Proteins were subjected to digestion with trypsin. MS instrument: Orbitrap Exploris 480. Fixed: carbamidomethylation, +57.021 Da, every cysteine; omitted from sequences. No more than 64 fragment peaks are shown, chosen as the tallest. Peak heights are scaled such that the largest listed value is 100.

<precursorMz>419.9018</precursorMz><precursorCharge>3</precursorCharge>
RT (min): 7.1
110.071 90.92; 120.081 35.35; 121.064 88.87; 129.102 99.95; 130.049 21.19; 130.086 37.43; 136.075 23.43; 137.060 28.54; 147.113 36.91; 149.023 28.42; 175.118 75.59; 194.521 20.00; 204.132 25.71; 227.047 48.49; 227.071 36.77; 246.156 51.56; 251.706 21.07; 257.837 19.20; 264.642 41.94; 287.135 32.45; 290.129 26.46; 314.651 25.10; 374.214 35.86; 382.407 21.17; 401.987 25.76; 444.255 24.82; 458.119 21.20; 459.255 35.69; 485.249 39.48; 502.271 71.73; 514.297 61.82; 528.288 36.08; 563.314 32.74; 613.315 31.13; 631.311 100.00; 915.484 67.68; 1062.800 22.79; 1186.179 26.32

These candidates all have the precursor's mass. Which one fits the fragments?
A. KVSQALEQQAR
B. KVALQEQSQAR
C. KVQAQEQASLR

KVSQALEQQAR, candidate A. Number of matched b and y ions: 6 for A, 3 for B and 1 for C.

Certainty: 99%
Peak assignments: y(1)+ at 175.118, y(2)+ at 246.156, y(3)+ at 374.214, y(4)+ at 502.271, y(5)+ at 631.311, b(5)+ at 514.297, y(4)-NH3+ at 485.249, internal SQA at 287.135